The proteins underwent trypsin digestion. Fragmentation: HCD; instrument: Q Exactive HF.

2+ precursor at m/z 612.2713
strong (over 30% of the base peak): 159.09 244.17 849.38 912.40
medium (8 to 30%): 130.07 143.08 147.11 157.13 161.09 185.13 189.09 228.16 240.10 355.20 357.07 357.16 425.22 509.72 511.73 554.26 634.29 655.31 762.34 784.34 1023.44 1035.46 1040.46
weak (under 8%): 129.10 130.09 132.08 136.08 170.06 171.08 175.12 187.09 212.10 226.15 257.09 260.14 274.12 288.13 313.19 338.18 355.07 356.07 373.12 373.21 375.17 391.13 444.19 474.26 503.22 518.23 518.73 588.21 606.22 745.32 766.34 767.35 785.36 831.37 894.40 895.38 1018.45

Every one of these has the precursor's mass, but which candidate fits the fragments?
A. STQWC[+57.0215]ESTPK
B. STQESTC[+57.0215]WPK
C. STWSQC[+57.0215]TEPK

Option: C; peptide: STWSQC[+57.0215]TEPK. Matched b and y ions by option: 6 for A, 5 for B and 11 for C.

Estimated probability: 0.99
Peak annotations: 129.10 = y(1)-H2O | 130.09 = y(1)-NH3 | 147.11 = y(1) | 159.09 = immonium W | 161.09 = a(2) | 171.08 = b(2)-H2O | 189.09 = b(2) | 226.15 = y(2)-H2O | 244.17 = y(2) | 260.14 = int(TW-CO) | 274.12 = int(WS) | 288.13 = int(TW) | 355.20 = y(3)-H2O | 357.16 = b(3)-H2O | 373.12 = int(C[+57.0215]TE-H2O) | 373.21 = y(3) | 375.17 = b(3) | 391.13 = int(C[+57.0215]TE) | 444.19 = b(4)-H2O | 474.26 = y(4) | 509.72 = y(8)-NH3²⁺ | 518.23 = y(8)²⁺ | 518.73 = y(8)²⁺ iso1 | 634.29 = y(5) | 745.32 = y(6)-NH3 | 762.34 = y(6) | 831.37 = y(7)-H2O | 849.38 = y(7) | 1035.46 = y(8)